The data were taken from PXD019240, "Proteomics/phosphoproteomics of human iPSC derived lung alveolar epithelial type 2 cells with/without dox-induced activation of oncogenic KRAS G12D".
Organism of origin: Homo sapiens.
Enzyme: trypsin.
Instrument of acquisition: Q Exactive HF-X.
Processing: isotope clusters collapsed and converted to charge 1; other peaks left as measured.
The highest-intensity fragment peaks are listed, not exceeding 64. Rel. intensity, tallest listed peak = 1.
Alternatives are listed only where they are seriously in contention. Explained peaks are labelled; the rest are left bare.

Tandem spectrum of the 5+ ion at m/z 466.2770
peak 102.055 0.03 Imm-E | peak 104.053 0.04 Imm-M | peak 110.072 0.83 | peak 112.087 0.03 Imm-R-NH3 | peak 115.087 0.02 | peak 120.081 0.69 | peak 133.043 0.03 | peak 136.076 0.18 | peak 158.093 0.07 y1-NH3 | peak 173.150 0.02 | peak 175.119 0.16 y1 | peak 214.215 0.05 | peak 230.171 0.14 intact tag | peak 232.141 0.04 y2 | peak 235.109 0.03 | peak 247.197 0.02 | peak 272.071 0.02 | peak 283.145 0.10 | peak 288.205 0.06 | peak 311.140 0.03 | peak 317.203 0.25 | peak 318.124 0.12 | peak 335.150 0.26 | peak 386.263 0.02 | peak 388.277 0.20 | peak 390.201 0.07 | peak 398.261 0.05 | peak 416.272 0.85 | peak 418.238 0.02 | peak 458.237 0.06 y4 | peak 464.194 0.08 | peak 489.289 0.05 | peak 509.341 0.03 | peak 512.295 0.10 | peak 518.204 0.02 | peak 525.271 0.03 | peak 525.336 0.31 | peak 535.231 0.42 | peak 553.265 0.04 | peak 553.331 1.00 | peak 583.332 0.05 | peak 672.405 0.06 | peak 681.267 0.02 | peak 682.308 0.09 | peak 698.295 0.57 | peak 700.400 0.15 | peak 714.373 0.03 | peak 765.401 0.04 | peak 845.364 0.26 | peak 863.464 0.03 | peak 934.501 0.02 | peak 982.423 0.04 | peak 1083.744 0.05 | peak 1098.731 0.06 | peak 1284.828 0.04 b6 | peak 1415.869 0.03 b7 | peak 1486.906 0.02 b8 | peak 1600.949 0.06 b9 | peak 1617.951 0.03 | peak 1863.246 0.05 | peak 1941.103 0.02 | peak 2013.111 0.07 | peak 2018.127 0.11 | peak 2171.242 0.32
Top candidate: (+229.16)-K(+229.16)GGPK(+229.16)EMANLRPEGR
Estimated probability: 0.90
Modifications: a TMT 6/10/11-plex tag on the N-terminus, a TMT 6/10/11-plex tag on K1 and a TMT 6/10/11-plex tag on K5
Molecular formula: C92[13C]12H178N27[15N]3O27S
Monoisotopic mass: 2326.3512 Da
Precursor mass error: -1.1 ppm
Matched intensity: 8%
Protein match: Rab3 GTPase-activating protein catalytic subunit (RAB3GAP1, Q15042)
Species: Homo sapiens
Order not fixed by the main ion series: K1-E6, L10-R11, P12-E13